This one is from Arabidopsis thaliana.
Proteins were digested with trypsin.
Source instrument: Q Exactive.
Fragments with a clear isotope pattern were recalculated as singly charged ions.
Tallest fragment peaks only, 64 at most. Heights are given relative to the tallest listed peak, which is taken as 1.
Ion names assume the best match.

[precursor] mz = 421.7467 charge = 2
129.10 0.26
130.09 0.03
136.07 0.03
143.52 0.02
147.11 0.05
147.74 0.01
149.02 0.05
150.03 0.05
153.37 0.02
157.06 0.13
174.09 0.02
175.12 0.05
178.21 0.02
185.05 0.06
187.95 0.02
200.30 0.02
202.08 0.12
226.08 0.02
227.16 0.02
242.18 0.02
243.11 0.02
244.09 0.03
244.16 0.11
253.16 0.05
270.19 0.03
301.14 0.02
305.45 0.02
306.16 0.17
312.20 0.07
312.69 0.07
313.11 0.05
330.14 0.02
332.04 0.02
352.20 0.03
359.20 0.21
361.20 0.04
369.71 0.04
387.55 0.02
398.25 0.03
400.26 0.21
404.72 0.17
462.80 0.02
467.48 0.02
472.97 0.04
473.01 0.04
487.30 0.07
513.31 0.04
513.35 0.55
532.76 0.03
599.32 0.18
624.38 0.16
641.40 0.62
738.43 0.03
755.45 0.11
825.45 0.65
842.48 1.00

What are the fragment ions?
147.11 is y1; 244.16 is y2; 400.26 is y3; 513.35 is y4; 641.40 is y5; 755.45 is y6; 202.08 is b2; 330.14 is b3; 599.32 is b5; 129.10 is y1-H2O; 130.09 is y1-NH3; 624.38 is y5-NH3; 312.69 is y5-NH3 2+; 738.43 is y6-NH3; 369.71 is y6-NH3 2+; 185.05 is b2-NH3; 313.11 is b3-NH3; 174.09 is a2; 842.48 is p; 243.11 is internal NQ; 270.19 is internal LR; 398.25 is internal QLR

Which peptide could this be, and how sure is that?
1) SNQLRPK	0.99